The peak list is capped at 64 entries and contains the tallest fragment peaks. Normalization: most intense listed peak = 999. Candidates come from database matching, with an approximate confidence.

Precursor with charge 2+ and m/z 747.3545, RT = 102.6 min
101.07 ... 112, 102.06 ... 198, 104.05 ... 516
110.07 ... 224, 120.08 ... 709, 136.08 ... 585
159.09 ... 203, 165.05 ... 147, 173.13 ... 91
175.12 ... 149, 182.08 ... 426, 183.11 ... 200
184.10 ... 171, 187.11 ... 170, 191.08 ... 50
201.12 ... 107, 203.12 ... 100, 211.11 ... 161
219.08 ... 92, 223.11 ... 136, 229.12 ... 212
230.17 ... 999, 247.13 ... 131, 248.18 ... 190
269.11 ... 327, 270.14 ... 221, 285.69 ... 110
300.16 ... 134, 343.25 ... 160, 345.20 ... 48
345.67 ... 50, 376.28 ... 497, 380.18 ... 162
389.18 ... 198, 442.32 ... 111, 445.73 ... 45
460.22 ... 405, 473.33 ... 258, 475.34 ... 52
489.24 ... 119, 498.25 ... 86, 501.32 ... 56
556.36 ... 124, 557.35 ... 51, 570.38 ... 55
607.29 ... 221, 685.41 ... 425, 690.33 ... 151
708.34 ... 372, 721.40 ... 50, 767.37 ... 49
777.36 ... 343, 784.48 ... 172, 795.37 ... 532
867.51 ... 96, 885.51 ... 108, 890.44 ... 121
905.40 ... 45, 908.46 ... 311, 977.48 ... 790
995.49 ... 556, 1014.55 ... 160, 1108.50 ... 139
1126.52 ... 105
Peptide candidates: {"(+229.16)-DDFTSLSMVSY": "very strong, 99%"}
Chemical formula: C63[13C]4H101N12[15N]O23S | Calculated mass: 1492.6959 Da | Mass error: -0.9 ppm | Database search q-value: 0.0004 | Taxon: Felis catus | Observed mass: 1492.694 Da | Specificity: one end was not made by the enzyme
Fragment annotation:
Imm-M 104.05
Imm-F 120.08
Imm-Y 136.08
internal SL-CO 173.13
y1 182.08
internal SL-H2O 183.11
internal VS 187.11
internal SM-CO 191.08
internal SL 201.12
internal SM 219.08
cleaved tag 230.17
y2 269.11
b1 345.20
b2 460.22
b3 607.29
b4-H2O 690.33
b4 708.34
a5 767.37
b5-H2O 777.36
b5 795.37
b6-H2O 890.44
b6 908.46
b7-H2O 977.48
b7 995.49

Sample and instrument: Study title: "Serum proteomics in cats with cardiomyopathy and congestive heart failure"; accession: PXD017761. Species: Felis catus. Sample details: material: serum. Digest: trypsin. The measurements were made on Q Exactive.